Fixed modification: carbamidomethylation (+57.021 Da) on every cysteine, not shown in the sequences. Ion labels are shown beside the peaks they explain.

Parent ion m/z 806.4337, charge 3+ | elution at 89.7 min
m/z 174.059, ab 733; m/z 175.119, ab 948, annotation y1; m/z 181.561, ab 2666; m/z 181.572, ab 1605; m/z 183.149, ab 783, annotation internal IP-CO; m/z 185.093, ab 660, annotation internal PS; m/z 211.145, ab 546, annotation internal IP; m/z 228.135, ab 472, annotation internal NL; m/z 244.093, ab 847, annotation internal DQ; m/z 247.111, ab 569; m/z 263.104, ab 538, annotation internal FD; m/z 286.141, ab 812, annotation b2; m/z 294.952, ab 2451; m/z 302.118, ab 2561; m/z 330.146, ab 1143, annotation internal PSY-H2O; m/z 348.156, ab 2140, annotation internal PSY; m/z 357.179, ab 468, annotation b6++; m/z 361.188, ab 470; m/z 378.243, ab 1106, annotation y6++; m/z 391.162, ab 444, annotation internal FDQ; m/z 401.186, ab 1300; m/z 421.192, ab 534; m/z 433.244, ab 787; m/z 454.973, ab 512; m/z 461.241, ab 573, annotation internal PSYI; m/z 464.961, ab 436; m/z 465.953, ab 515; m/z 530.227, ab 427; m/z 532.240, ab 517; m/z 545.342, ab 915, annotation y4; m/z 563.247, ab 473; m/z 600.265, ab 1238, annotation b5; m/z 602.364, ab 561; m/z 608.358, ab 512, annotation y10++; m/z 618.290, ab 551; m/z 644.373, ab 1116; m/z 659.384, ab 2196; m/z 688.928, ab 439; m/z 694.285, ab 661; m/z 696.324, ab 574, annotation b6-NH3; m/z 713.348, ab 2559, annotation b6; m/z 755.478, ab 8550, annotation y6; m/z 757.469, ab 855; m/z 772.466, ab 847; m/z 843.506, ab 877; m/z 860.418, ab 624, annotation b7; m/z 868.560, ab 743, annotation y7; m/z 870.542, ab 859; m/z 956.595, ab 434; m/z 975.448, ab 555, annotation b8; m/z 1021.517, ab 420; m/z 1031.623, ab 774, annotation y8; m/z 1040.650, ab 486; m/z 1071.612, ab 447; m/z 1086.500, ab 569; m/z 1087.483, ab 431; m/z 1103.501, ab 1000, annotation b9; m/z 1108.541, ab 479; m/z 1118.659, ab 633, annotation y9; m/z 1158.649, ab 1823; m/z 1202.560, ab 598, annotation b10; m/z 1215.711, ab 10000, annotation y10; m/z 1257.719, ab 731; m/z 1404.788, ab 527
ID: K[Acetyl]DEANLFDQVPSYIPLVK[Acetyl]TR
P(correct): 85%
Modifications: acetylation on K1 and acetylation on K18
Molecular formula: C110H173N27O34
Calculated mass: 2416.2638 Da
Error: +6.4 ppm
Cleavages seen: 13 of 19
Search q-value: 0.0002
From protein: Vacuolar membrane-associated protein IML1 (IML1, P47170)
Species: Saccharomyces cerevisiae
Observed mass: 2416.279 Da

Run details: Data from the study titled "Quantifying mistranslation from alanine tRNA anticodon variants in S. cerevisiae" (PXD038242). Taxon: Saccharomyces cerevisiae. Recorded for this sample: material: cells; medium: medium lacking leucine and uracil. The enzyme used for digestion was trypsin. Run on Orbitrap Eclipse, fragmented with HCD.